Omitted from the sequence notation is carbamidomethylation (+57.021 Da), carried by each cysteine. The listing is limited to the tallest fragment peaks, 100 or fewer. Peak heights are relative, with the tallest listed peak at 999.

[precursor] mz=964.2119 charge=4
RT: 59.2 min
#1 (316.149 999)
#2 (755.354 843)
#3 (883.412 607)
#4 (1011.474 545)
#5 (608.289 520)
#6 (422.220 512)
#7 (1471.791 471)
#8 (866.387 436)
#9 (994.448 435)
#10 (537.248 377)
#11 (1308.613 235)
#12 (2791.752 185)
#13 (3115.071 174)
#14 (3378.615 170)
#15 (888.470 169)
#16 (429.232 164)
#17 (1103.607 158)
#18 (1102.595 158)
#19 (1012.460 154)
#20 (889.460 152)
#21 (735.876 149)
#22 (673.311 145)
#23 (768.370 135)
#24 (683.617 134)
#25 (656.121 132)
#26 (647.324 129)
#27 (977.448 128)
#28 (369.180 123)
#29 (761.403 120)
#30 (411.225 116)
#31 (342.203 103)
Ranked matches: {"SIDLLDDTEYKEYKMQLSQSLDNLQQFADSTSK": "very likely, 90%"}
Formula: C166H261N41O62S | Theoretical neutral mass: 3852.8251 Da | Precursor error: -1.7 ppm | Backbone bonds with an ion: 9 of 32 | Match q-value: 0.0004 | Order taken from the database: S1-D3, L5-D22, N23-L24, S30-K33
Annotated peaks:
b3: 316.15
internal IDL: 342.20
y7-H2O²⁺: 369.18
b4-H2O: 411.23
y4: 422.22
b4: 429.23
y5: 537.25
y6: 608.29
y7: 755.35
y14-H2O²⁺: 768.37
y8-NH3: 866.39
y8: 883.41
y9-NH3: 994.45
y9: 1011.47
b22²⁺: 1308.61

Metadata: Taxon: Salmo salar. Recorded for this sample: material: skin mucus; time: 7 weeks of feeding. Proteins were proteolysed with trypsin. Measured on Q Exactive (HCD).